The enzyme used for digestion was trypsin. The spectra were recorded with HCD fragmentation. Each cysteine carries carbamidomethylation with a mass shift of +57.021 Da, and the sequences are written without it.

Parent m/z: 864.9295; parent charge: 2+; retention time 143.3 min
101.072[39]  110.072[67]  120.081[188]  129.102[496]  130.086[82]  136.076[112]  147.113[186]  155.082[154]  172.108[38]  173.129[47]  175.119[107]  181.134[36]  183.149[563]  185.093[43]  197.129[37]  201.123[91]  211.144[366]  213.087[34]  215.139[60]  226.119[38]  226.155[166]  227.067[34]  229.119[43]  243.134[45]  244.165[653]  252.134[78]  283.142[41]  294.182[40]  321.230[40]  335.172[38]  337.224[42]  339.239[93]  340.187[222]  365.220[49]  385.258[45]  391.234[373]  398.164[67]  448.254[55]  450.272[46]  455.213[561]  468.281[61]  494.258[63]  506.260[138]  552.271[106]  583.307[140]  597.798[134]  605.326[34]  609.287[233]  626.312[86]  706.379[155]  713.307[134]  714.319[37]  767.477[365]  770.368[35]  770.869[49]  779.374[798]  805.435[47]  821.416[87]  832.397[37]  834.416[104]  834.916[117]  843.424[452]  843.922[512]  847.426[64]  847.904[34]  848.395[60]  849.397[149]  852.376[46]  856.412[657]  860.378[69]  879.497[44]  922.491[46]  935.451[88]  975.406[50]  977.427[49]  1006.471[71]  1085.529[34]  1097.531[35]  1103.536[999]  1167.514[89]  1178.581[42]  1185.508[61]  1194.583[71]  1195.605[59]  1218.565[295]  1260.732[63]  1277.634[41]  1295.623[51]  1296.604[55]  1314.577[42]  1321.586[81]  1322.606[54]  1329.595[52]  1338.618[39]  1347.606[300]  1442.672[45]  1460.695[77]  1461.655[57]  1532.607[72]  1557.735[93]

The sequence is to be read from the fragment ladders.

The precursor's neutral mass is 1727.844 Da, given m/z 864.9295 and charge 2+.

From the C-terminus, the y series, with water plus one proton (19.018) as its origin:
y1 147.113: +128.095 = K
y2 244.165: +97.052 = P
y3 391.234: +147.069 = F
y4 506.260: +115.026 = D
y5 605.326: +99.066 = V
y6 706.379: +101.053 = T
y8 935.451: +229.072 = possibly D + N
y10 1103.536: +168.085 = possibly A + P
y11 1218.565: +115.029 = D
y12 1347.606: +129.041 = E
y13 1460.695: +113.089 = L/I
y14 1557.735: +97.040 = P
Delta mass, final y ion to intact peptide (MH+): 171.12 = K with the terminal +43.01

Starting from a proton (1.007), the b series reads from the N-terminus:
b1 172.108: +171.101 = K with the terminal +43.01
b ion 626.312: +454.204 = a stretch of undetermined residues
b ion 1338.618: +712.306 = a stretch of undetermined residues
From the last b ion to the whole peptide (MH+, less water): 372.22 = a stretch of undetermined residues

These steps get as far as (+43.01)-KPLED(168.085 Da)(229.072 Da)TVDFPK, leaving the gaps open. L = Leu or Ile.

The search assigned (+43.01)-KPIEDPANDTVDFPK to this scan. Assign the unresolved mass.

The gap of 168.085 is PA, calculated 168.090.
The gap of 229.072 is ND, calculated 229.070.
Peptide mass: 1727.837 Da (calculated).

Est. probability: 0.99
Labelled peaks:
1103.54	y10
779.37	y14^2+
856.41	precursor-NH3^2+
244.17	y2
183.15	internal PI-CO
455.21	internal PIED
129.10	y1-H2O
391.23	y3
211.14	internal PI
1347.61	y12
1218.57	y11
609.29	b5-NH3
340.19	internal PIE
120.08	imm. F
147.11	y1
226.16	y2-H2O
706.38	y6
506.26	y4
552.27	y10^2+
1557.74	y14
201.12	internal TV
935.45	y8
626.31	b5
130.09	y1-NH3
1321.59	b12-NH3
252.13	b2-NH3
1460.70	y13
398.16	internal DPAN
494.26	b4-NH3
215.14	internal IE-CO
1329.60	y12-H2O
770.87	y14-NH3^2+
365.22	b3-NH3
173.13	internal TV-CO
1442.67	y13-H2O
243.13	internal IE
185.09	internal DP-CO
283.14	internal PAN
1338.62	b12
172.11	b1
770.37	y14-H2O^2+
1085.53	y10-H2O
605.33	y5
213.09	internal DP